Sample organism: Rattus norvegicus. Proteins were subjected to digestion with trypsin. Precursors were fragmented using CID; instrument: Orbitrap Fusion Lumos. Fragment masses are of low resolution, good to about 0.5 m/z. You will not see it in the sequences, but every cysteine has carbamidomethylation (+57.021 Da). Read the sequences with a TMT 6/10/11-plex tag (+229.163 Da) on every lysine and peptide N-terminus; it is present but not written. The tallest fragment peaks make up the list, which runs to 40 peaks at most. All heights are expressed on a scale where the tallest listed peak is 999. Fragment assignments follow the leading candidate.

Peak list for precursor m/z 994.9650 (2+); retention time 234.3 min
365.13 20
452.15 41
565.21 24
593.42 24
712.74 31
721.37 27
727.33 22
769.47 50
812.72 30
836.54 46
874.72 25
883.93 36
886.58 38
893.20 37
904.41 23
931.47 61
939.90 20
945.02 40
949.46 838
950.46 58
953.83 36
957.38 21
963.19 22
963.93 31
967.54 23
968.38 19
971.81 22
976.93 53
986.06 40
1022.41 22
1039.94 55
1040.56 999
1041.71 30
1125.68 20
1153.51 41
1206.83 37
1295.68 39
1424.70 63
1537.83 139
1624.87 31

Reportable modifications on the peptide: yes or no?
No reportable modification.

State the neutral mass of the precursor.
Result 1987.915 Da; calc: (m/z − 1.00728) × 2.

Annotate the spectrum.
365.13 y2
452.15 y3
565.21 y4
949.46 y8
1153.51 y10
593.42 b3
721.37 b4
836.54 b5
1040.56 b7
1295.68 b10
1424.70 b11
1537.83 b12
1624.87 b13
931.47 y8-H2O
986.06 p-H2O++
950.46 y8 isotope
1041.71 b7 isotope

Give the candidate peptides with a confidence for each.
* LSYQDGFPGTEISCW, near certain, 99%

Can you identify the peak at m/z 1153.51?
That peak, m/z 1153.51, is y10: the last 10 residues (GFPGTEISCW), charge 1+.

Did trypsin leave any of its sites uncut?
No missed cleavages.